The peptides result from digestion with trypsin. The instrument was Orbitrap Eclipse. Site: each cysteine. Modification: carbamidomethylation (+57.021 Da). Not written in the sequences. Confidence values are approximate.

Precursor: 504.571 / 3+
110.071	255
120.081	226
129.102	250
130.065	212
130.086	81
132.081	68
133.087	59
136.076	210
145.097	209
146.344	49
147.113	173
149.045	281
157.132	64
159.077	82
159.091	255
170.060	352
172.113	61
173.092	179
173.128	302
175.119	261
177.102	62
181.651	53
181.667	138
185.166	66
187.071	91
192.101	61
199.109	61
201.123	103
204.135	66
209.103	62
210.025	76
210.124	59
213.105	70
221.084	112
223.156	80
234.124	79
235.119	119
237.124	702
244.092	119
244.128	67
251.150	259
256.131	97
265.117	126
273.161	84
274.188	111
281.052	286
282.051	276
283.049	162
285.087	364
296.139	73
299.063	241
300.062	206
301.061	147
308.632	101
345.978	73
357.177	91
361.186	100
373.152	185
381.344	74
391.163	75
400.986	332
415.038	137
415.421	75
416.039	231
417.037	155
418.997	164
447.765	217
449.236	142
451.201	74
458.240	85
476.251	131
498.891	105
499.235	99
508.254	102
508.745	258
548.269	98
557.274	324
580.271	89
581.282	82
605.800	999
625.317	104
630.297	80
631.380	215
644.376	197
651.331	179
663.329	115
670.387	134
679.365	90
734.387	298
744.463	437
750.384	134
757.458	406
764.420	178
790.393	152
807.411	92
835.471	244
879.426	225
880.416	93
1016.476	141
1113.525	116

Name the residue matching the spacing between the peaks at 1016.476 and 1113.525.
A difference of 97.049 is observed; it matches proline (P), residue mass 97.053.

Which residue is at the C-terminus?
Lysine (K).

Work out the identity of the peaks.
147.113 [y1], 204.135 [y2], 449.236 [y5], 580.271 [y6], 750.384 [y8], 879.426 [y9], 1016.476 [y10], 508.745 [y10 2+], 1113.525 [y11], 557.274 [y11 2+], 605.800 [y12 2+], 129.102 [y1-H2O], 130.086 [y1-NH3], 273.161 [y3-H2O], 548.269 [y11-H2O 2+], 498.891 [p-NH3 3+], 110.071 [imm H], 159.091 [imm W]

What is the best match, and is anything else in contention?
WDPPHEVAMTGSGK, very high

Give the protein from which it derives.
Uncharacterized protein Rv1546 (Rv1546, P9WLU7), residues 71 to 84.

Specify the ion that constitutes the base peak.
What appears at m/z 605.800 is y12 2+, namely the last 12 residues (PPHEVAMTGSGK), charge 2+.

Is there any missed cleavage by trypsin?
There are none.

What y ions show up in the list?
y1, y2, y5, y6, y8, y9, y10, y11 and y12.